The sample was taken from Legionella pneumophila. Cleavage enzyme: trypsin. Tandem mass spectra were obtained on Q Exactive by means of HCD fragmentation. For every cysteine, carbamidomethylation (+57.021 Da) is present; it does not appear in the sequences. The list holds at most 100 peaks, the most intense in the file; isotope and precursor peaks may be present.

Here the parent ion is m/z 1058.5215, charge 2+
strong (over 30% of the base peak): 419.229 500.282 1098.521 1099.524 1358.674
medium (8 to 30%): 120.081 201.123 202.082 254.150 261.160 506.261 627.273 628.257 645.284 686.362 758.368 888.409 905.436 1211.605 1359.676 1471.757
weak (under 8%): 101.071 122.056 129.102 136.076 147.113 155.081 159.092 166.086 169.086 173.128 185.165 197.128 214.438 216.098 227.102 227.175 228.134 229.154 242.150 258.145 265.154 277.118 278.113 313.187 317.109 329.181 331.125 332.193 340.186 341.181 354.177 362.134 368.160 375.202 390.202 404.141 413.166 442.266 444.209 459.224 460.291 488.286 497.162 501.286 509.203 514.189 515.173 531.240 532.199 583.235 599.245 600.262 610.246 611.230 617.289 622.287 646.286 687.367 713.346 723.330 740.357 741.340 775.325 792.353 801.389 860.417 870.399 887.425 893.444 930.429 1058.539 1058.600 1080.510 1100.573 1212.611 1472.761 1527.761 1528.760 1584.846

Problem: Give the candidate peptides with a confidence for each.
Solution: NSDSQLIFIPAEDWPAGQK
Chance of being right: 0.99
Runners-up: none close

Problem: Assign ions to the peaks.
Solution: 101.071 immonium Q, 120.081 immonium F, 129.102 y1-18, 147.113 y1, 159.092 immonium W, 202.082 b2, 216.098 int SQ, 227.175 int LI, 242.150 int QL, 258.145 y2-17, 261.160 int IF, 317.109 b3, 329.181 int SQL, 331.125 int DSQ, 332.193 y3, 354.177 int PAGQ, 404.141 b4, 413.166 int PAED, 442.266 int SQLI, 444.209 int DSQL, 500.282 y5, 501.286 y5 iso1, 514.189 b5-18, 515.173 b5-17, 532.199 b5, 599.245 int PAEDW, 617.289 a6, 627.273 b6-18, 628.257 b6-17, 645.284 b6, 646.286 b6 iso1, 686.362 y6, 687.367 y6 iso1, 740.357 b7-18, 741.340 b7-17, 758.368 b7, 801.389 y7, 887.425 b8-18, 888.409 b8-17, 905.436 b8, 930.429 y8, 1080.510 y10-18, 1098.521 y10, 1099.524 y10 iso1, 1211.605 y11, 1212.611 y11 iso1, 1358.674 y12, 1359.676 y12 iso1, 1471.757 y13, 1472.761 y13 iso1, 1584.846 y14

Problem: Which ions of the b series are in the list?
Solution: b2, b3, b4, b5, b6, b7 and b8.

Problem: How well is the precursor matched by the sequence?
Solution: Error in ppm: +0.5 (calculated m/z 1058.5209).